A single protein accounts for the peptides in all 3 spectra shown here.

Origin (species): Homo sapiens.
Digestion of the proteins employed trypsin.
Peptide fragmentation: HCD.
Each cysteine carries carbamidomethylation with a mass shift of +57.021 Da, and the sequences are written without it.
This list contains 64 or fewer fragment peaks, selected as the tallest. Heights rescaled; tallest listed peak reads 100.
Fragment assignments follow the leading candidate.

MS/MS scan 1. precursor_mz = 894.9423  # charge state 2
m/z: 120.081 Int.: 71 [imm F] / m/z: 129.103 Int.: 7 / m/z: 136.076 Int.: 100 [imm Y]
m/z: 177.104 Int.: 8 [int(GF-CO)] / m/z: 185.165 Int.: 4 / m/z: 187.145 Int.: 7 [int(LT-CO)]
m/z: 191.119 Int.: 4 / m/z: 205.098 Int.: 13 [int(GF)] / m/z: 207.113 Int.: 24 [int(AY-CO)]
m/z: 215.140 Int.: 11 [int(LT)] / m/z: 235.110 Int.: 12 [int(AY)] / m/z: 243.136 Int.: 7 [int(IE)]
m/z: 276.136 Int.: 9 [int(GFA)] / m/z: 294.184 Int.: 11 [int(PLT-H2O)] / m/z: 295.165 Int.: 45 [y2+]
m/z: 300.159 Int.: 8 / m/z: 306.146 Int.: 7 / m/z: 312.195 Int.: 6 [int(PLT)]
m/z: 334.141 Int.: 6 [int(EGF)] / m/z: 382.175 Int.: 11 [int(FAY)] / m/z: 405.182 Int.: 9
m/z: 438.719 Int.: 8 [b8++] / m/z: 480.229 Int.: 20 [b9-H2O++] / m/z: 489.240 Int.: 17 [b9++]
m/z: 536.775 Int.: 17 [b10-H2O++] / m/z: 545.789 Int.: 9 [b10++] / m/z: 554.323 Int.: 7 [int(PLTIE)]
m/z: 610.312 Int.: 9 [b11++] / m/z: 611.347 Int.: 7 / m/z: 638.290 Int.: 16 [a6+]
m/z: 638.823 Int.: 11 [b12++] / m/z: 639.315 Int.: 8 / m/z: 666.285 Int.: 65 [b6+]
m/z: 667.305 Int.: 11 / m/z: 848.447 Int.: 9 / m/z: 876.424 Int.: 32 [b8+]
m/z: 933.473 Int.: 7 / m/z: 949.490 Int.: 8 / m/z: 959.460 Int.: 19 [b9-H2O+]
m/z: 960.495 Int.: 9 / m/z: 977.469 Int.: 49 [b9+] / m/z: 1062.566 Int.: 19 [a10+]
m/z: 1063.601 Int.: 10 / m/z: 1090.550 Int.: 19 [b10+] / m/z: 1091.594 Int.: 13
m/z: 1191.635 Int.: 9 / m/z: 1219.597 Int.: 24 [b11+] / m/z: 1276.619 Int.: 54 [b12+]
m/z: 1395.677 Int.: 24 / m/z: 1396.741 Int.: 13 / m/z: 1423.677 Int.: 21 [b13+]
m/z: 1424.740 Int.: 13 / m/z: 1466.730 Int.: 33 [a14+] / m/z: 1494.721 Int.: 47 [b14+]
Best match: DRSSGYPLTIEGFAYL, very strong

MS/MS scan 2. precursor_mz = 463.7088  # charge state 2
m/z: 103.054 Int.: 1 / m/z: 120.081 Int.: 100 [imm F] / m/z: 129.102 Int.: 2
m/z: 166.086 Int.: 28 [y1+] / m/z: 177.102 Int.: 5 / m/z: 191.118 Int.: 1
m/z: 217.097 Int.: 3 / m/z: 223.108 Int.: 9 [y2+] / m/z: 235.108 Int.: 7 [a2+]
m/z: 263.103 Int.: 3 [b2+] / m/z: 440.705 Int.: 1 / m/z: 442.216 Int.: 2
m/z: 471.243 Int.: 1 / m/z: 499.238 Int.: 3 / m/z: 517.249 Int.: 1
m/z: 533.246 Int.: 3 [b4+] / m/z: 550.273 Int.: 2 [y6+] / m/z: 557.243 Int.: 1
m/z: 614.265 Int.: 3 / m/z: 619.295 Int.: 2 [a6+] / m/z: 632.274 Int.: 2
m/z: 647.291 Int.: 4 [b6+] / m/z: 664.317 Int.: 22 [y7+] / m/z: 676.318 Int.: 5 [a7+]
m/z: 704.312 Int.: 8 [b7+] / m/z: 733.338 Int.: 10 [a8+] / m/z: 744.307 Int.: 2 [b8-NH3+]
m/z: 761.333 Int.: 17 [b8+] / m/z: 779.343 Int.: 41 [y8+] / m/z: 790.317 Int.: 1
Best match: FDNRGGGGF, very strong

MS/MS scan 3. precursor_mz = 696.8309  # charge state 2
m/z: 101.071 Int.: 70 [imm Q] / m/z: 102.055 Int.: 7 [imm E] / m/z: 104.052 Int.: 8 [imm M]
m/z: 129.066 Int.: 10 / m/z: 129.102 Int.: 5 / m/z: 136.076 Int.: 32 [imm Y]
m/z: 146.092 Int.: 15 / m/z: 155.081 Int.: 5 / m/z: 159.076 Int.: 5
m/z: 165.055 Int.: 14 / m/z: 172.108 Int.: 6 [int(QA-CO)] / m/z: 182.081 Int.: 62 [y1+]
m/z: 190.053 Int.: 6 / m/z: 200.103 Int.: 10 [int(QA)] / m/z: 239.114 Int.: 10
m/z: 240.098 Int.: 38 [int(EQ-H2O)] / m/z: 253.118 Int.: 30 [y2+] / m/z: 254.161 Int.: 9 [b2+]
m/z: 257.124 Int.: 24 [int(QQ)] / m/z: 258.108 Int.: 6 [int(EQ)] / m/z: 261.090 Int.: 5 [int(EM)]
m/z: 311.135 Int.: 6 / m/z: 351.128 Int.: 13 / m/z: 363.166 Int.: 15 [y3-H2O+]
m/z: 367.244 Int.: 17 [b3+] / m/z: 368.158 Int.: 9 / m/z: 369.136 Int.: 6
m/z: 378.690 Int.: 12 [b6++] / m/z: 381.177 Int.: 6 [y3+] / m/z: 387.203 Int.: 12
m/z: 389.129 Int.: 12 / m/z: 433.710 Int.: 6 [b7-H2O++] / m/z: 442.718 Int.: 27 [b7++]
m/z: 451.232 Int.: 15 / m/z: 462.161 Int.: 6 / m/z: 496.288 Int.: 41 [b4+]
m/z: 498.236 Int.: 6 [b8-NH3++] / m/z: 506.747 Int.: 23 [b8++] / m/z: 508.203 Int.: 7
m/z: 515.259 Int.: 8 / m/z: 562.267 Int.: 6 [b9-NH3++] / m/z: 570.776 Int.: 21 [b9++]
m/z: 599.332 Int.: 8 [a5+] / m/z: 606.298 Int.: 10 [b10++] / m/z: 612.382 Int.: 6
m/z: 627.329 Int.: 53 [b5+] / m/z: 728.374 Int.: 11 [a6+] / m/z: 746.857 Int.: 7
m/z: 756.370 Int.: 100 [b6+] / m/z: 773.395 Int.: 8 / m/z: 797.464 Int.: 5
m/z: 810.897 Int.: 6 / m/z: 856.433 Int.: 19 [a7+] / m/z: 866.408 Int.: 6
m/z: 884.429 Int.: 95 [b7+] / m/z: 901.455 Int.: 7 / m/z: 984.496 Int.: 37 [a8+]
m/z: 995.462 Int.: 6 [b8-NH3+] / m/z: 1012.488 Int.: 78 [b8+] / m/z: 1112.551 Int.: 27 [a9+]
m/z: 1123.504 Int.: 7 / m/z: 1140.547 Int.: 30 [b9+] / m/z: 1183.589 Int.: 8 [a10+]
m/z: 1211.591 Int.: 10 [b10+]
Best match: RPLEMEQQQAY, very strong

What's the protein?
Heterogeneous nuclear ribonucleoprotein U-like protein 1 (HNRNPUL1, Q9BUJ2).

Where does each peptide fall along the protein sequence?
RPLEMEQQQAY (127-137), DRSSGYPLTIEGFAYL (227-242), FDNRGGGGF (609-617).

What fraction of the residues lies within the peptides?
Sequence coverage is 4% (36 of 856 residues).